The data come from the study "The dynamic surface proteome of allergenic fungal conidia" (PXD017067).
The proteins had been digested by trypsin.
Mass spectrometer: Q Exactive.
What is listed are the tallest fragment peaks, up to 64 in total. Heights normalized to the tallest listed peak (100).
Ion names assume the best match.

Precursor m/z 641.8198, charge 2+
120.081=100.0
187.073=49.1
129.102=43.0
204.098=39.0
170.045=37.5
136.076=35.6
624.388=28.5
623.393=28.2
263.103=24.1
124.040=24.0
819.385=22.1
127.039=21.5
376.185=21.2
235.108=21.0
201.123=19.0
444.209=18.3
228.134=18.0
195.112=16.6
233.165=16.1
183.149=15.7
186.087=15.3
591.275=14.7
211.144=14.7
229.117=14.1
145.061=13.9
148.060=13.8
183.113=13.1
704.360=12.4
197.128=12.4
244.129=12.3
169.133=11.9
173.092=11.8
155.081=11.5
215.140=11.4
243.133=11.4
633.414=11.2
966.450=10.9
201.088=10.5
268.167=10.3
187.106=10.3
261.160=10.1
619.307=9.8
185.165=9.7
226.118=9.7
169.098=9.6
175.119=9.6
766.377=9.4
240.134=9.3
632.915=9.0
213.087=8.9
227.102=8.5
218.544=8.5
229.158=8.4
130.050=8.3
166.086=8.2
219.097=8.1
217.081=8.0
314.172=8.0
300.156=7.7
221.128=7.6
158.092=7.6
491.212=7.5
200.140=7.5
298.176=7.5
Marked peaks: 204.098 y2+ +NA, 201.088 b2+ +AE, 444.209 b4+ +KD, 591.275 b5+ +F, 704.360 b6+ +I, 819.385 b7+ +D, 966.450 b8+ +F, 186.087 y2-H2O+, 187.073 y2-NH3+, 300.156 y3-NH3+, 173.092 a2+, 376.185 internal-DFI, 491.212 internal-DFID, 120.081 immonium F
Candidate sequences:
  AEKDFIDFINA - near certain, 99%
Modified residues: none
Monoisotopic mass: 1281.6241 Da
Share of listed intensity explained: 32%
Bonds covered: 7 of 10
Termini: one end was not made by the enzyme
Order not fixed by the main ion series: A1-E2, K3-D4, N10-A11